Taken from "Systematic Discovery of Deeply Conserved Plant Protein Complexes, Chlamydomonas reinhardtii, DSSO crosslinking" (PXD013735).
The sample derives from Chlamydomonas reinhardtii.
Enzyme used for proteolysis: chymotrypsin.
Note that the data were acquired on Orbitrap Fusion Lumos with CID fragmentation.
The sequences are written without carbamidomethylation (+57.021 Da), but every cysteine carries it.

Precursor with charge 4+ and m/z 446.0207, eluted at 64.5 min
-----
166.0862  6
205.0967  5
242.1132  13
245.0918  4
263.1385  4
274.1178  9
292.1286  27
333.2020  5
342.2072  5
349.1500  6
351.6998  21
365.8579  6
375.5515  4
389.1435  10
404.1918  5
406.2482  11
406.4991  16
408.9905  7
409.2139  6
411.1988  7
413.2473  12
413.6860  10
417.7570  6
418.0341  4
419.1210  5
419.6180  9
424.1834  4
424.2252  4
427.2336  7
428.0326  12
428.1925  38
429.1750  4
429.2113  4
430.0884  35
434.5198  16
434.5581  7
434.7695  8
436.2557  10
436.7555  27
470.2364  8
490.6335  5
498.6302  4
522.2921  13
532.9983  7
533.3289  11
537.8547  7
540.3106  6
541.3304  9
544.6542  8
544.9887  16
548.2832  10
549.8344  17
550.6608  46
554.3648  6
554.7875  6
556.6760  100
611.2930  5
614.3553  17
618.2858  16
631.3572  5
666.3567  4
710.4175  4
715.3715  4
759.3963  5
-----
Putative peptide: (ac)-AAKIKEGLRDIKQGVL (98%)
Mods: acetylation on the N-terminus
Chemical formula: C79H141N23O23
Monoisotopic mass: 1780.0571 Da
Precursor error: -1.9 ppm
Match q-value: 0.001
Taxon: Chlamydomonas reinhardtii
Order not shown by the fragments: K3-K5, G7-D10, K12-Q13, G14-V15
Assigned peaks: b6-H2O 2+ 333.2020 | b6 2+ 342.2072 | b10 3+ 375.5515 | b11 3+ 413.2473 | y15 4+ 417.7570 | b13 3+ 498.6302 | y14 3+ 532.9983 | y14 3+ M+1 533.3289 | y10 2+ 549.8344 | b15 3+ 550.6608 | b5 554.3648 | y15 3+ 556.6760 | y11 2+ 614.3553